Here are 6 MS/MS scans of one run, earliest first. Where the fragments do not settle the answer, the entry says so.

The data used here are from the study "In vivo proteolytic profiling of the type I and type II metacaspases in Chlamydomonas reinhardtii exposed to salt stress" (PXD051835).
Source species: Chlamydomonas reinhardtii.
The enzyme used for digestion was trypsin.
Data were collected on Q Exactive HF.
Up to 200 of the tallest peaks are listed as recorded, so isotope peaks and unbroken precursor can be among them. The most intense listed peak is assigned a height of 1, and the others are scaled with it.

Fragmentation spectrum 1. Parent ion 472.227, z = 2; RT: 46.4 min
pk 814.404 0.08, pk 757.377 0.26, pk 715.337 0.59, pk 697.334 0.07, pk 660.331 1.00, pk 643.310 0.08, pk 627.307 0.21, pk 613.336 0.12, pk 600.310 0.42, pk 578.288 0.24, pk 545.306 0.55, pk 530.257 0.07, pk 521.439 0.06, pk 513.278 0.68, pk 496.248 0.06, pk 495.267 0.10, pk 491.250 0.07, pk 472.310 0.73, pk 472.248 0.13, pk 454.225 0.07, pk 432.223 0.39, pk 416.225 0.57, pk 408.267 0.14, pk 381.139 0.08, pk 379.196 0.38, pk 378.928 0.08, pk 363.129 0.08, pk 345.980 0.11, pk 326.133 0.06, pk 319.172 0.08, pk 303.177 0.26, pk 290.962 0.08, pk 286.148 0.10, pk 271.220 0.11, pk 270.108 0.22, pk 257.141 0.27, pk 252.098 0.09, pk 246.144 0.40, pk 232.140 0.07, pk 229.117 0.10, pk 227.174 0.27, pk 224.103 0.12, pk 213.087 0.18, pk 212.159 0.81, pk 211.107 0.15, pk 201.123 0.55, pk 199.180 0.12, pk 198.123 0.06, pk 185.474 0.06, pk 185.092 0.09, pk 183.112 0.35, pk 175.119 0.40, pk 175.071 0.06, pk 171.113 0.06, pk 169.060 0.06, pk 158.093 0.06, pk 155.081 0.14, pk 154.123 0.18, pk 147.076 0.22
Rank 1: [+42.0106]-SGPDLEQR
Confidence: high
Modifications: acetylation on the N-terminus
Cleavages seen: 7 of 7
Assigned peaks:
175.12	y1
303.18	y2
432.22	y3
545.31	y4
660.33	y5
757.38	y6
379.20	y6^2
814.40	y7
158.09	y1-17
286.15	y2-17
643.31	y5-17
169.06	b2-18
381.14	b4-18
270.11	GPD internal

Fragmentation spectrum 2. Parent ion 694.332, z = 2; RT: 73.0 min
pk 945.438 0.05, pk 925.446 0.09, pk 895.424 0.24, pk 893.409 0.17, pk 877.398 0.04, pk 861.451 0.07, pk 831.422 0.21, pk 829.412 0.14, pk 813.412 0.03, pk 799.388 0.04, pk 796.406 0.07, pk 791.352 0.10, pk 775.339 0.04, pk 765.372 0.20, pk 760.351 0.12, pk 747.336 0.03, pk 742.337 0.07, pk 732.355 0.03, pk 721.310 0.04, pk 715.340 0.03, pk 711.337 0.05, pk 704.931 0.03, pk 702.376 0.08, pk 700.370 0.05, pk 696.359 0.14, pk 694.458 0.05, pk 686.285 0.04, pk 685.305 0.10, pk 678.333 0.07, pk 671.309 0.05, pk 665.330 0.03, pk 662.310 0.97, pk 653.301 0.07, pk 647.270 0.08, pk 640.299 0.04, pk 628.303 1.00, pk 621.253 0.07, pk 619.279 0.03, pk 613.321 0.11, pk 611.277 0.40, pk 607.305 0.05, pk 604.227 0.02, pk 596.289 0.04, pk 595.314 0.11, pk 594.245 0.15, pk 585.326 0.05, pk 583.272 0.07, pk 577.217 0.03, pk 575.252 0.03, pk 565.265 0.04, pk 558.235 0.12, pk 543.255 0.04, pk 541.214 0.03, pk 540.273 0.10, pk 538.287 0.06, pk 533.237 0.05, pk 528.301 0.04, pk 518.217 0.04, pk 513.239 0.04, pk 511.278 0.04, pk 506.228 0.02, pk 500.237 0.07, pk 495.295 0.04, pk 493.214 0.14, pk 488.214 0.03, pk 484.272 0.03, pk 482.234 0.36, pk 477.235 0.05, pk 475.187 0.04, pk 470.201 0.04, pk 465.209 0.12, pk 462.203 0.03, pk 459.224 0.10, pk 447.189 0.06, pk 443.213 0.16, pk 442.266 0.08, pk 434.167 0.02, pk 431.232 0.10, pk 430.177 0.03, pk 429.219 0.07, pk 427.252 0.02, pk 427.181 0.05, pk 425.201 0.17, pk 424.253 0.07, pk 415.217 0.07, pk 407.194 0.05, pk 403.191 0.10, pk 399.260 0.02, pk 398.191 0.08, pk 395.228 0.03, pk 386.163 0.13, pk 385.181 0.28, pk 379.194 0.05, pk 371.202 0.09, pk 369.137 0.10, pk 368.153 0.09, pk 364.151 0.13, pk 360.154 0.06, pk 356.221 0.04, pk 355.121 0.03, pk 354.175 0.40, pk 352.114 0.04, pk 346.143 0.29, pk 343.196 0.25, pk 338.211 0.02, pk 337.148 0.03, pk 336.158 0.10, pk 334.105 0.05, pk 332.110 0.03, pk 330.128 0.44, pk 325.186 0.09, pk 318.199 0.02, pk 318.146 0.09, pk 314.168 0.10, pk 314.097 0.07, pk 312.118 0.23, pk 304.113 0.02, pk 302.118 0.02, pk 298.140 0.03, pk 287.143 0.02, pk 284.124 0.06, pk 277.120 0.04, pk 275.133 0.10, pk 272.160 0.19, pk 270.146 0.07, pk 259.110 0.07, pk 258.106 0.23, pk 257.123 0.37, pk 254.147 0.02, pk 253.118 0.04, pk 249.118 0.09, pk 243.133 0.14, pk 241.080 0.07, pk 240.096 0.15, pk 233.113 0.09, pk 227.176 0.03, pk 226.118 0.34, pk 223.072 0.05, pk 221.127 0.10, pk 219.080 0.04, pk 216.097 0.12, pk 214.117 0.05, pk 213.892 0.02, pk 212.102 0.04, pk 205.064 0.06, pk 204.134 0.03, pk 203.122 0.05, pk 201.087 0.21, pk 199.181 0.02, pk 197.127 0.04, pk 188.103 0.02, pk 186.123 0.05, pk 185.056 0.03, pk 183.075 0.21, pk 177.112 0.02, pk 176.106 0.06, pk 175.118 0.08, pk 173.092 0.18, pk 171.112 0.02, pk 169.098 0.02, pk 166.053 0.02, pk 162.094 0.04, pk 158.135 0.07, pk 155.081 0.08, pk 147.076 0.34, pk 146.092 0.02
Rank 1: EAELLGM[+15.9949]PQQQQ
Confidence: high
Modifications: oxidation on M7
Cleavages seen: 8 of 11
Assigned peaks:
147.08	y1
275.13	y2
403.19	y3
628.30	y5
775.34	y6
945.44	y8
201.09	b2
330.13	b3
443.21	b4
613.32	b6
760.35	b7
257.12	y2-18
258.11	y2-17
385.18	y3-18
386.16	y3-17
513.24	y4-18
611.28	y5-17
711.34	y6-64
183.08	b2-18
312.12	b3-18
425.20	b4-18
538.29	b5-18
742.34	b7-18
173.09	a2
415.22	a4
732.36	a7
302.12	GM[+15.9949]P internal
314.17	AEL internal
318.15	LGM[+15.9949] internal
354.18	PQQ internal
427.25	AELL internal
430.18	GM[+15.9949]PQ internal
431.23	LLGM[+15.9949] internal
482.23	PQQQ internal
259.11	y2-17 M+1

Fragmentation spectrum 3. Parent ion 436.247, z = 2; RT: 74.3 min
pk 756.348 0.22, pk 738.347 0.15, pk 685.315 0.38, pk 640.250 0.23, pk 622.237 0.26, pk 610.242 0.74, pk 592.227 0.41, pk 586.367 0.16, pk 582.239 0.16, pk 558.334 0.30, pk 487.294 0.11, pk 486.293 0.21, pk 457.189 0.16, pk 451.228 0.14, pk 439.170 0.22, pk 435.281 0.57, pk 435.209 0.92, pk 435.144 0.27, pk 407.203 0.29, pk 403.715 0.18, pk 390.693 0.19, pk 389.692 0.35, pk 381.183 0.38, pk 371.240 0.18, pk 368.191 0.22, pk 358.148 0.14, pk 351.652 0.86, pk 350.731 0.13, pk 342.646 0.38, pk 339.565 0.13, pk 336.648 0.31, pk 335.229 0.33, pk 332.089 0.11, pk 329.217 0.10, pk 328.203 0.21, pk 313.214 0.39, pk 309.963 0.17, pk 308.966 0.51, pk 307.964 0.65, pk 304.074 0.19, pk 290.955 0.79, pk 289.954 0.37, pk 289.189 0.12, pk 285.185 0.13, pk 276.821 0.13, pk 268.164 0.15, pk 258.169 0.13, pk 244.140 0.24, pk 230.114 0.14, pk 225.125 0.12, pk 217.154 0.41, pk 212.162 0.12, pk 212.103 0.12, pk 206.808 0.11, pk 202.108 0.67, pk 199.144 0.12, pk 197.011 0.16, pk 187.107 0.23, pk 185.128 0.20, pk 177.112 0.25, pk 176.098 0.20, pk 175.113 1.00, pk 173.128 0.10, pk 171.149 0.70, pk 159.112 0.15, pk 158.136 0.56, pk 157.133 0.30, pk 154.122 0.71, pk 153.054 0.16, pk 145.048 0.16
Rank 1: none found

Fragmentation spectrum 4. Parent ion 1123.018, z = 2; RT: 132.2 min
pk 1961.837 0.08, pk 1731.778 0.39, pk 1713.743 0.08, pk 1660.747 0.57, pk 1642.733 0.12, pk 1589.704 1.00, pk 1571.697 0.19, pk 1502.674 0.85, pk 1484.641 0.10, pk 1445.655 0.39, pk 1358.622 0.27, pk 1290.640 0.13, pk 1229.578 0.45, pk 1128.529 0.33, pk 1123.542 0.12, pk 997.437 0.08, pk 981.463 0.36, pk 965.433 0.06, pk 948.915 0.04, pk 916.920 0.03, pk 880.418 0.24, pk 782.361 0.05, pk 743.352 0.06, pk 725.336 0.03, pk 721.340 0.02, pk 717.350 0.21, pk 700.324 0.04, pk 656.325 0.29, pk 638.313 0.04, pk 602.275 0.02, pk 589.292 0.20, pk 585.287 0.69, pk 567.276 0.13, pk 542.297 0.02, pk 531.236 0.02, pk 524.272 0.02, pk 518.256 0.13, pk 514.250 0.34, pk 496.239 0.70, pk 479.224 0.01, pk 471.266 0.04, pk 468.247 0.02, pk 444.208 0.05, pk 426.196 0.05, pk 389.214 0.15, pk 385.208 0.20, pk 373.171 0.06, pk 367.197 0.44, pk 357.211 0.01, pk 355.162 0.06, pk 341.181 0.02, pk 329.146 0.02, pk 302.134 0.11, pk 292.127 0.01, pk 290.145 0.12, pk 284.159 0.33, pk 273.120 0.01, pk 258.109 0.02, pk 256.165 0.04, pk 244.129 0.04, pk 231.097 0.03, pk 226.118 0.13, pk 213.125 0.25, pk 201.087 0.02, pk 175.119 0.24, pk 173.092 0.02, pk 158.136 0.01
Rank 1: unidentified

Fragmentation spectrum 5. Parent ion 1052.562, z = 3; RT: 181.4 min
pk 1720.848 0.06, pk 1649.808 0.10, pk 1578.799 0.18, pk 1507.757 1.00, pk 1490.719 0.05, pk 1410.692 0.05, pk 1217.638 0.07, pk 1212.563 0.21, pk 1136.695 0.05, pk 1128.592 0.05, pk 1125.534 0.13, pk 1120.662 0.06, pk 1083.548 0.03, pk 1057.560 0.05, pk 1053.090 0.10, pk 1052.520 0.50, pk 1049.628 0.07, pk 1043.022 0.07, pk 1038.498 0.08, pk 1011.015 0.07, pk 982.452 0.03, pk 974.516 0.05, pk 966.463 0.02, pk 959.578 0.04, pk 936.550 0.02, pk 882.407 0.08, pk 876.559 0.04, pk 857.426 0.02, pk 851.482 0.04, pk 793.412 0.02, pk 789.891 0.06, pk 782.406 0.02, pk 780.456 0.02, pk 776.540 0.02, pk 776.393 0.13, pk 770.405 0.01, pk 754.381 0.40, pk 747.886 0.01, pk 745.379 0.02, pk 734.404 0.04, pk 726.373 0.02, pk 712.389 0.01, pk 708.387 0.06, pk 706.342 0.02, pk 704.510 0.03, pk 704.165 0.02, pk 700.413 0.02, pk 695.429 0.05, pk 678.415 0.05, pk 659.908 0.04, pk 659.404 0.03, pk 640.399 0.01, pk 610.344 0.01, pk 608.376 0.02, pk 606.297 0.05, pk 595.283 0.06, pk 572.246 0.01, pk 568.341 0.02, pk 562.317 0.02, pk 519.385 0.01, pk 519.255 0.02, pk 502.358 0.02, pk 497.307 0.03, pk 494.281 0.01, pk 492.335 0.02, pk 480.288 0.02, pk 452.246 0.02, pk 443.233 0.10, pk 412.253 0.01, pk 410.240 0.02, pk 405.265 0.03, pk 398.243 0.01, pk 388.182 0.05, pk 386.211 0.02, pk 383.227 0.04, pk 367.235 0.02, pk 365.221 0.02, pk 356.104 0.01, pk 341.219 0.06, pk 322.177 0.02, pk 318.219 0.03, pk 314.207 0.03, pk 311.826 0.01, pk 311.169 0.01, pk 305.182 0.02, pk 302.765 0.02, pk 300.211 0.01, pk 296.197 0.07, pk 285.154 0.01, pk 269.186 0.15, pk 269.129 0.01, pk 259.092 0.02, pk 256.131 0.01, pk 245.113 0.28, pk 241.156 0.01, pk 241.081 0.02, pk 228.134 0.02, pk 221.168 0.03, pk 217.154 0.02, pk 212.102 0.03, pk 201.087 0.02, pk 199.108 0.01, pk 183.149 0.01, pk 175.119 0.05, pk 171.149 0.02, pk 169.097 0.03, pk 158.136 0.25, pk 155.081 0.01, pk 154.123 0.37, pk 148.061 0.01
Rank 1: no peptide assigned

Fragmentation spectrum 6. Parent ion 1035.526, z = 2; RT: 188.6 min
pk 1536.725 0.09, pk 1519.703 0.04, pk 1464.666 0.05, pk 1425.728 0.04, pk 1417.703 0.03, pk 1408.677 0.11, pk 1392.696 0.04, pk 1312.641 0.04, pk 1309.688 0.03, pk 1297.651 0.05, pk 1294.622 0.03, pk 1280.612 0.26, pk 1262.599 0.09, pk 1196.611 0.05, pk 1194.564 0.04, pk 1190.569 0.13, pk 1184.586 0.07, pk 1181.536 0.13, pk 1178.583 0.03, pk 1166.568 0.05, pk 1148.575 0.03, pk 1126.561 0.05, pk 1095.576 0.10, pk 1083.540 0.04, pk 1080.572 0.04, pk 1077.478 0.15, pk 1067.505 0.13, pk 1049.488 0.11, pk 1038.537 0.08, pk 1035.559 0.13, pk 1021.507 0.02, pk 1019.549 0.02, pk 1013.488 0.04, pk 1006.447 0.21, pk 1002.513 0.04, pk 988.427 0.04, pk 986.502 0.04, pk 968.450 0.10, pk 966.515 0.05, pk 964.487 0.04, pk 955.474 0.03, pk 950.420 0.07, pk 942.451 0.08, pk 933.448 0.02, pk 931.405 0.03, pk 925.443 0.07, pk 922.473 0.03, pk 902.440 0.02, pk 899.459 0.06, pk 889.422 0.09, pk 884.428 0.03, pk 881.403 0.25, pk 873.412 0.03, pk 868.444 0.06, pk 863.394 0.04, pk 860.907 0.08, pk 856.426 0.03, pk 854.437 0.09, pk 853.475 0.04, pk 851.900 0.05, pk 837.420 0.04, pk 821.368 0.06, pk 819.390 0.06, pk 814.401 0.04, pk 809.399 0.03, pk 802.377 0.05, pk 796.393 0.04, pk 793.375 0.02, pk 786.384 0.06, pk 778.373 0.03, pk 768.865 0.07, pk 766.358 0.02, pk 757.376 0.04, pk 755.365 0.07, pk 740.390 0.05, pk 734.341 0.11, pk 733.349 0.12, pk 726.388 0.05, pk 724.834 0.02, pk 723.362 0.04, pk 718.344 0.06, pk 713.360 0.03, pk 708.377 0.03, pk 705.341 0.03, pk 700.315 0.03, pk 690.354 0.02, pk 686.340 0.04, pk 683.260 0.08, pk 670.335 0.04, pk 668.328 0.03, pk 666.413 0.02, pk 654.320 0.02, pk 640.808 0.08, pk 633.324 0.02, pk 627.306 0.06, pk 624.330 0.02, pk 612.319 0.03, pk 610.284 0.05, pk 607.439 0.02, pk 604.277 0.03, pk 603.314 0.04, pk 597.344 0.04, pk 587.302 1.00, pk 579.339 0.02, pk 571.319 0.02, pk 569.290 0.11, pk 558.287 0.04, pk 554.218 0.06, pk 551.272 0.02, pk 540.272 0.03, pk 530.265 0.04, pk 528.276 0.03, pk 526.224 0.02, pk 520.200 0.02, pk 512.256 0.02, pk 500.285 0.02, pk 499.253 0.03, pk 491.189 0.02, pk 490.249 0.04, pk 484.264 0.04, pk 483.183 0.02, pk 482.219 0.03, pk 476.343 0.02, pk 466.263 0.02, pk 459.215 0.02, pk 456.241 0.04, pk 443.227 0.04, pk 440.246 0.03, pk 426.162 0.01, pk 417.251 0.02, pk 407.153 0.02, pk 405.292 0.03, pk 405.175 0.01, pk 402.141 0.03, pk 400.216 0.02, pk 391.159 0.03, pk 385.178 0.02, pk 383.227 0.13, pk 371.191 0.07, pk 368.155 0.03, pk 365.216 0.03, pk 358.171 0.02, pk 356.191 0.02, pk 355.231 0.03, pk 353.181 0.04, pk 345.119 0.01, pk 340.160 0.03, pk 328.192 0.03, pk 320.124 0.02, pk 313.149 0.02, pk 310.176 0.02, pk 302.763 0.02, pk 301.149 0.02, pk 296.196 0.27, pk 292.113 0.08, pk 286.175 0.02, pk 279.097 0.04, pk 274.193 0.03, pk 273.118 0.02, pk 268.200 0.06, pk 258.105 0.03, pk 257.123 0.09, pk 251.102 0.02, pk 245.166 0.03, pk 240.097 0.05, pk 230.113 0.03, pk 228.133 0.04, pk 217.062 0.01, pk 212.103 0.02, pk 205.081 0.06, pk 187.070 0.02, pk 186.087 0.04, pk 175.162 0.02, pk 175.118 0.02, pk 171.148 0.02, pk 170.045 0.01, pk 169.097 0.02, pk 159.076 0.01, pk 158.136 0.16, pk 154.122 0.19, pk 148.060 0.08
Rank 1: unidentified